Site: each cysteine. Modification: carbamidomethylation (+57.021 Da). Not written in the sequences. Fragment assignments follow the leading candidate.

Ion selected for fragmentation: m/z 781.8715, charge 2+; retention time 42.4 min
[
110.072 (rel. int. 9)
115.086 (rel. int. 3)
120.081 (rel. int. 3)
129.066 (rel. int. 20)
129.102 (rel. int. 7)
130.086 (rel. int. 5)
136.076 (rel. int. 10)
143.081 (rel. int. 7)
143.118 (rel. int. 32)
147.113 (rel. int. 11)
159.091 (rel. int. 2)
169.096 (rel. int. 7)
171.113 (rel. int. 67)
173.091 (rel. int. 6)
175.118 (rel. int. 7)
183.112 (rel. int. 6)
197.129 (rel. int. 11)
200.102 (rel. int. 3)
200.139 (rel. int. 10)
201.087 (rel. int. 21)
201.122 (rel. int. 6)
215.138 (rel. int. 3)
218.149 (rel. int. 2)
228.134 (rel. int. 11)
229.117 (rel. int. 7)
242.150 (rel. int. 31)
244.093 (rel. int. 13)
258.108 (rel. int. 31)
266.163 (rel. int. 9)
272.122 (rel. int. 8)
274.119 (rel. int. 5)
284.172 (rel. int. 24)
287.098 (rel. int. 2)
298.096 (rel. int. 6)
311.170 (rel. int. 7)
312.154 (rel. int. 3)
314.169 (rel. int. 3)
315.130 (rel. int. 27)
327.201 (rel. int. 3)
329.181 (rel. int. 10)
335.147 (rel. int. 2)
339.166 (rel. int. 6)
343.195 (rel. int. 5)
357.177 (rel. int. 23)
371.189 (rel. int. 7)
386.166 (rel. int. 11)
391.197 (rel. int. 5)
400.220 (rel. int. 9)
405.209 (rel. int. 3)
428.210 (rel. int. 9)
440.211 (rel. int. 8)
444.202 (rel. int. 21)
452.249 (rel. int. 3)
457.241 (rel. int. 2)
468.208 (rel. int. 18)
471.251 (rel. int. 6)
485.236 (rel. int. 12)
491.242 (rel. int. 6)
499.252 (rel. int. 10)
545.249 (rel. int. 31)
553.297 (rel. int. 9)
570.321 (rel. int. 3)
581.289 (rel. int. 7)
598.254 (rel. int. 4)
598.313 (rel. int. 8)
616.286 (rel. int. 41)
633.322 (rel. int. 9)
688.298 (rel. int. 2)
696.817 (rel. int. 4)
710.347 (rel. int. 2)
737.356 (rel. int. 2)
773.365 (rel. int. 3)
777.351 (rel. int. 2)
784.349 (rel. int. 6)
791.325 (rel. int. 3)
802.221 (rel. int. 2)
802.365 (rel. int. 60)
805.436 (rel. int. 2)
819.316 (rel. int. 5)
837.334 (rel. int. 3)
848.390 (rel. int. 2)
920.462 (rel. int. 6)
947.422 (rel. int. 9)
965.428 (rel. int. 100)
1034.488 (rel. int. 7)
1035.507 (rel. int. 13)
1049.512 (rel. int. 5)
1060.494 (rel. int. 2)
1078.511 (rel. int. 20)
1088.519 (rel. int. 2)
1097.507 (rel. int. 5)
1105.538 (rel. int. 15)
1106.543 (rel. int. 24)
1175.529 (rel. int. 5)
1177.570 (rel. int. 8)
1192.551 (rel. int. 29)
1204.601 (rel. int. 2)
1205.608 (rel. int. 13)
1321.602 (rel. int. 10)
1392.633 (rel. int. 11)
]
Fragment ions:
147.113	y1 +K
284.172	y2 +H
444.202	y3 +C
545.249	y4 +T
616.286	y5 +A
802.365	y6 +W
965.428	y7 +Y
1078.511	y8 +I
1192.551	y9 +N
1321.602	y10 +E
1392.633	y11 +A
696.817	y11^2+
171.113	b2 +VA
242.150	b3 +A
371.189	b4 +E
485.236	b5 +N
598.313	b6 +I
129.102	y1-H2O
130.086	y1-NH3
266.163	y2-H2O
784.349	y6-H2O
947.422	y7-H2O
1060.494	y8-H2O
1175.529	y9-NH3
468.208	b5-NH3
581.289	b6-NH3
143.118	a2
343.195	a4
457.241	a5
570.321	a6
773.365	p-NH3^2+
115.086	internal AA-CO
143.081	internal AA
173.091	internal AT
200.139	internal NI-CO
201.087	internal AE
228.134	internal NI
244.093	internal EN
272.122	internal AAE
298.096	internal CH
315.130	internal AEN
339.166	internal ENI-H2O
357.177	internal ENI
386.166	internal AAEN
391.197	internal NIY
110.072	imm H
136.076	imm Y
159.091	imm W
What it could be:
1. VAAENIYWATCHK, 0.99
Mods: only the fixed ones; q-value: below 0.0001; Protein: Biosynthetic arginine decarboxylase (speA, Q1D8R4); Protein positions: 444-456; Organism: Myxococcus xanthus; Residues the ladder does not order: V1-A2

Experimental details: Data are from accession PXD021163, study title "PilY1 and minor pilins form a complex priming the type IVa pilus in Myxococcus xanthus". Derived from Myxococcus xanthus DK 1622. The sample: strain: DK1622 derivative. Proteolysis was carried out with trypsin. Source instrument: Q Exactive.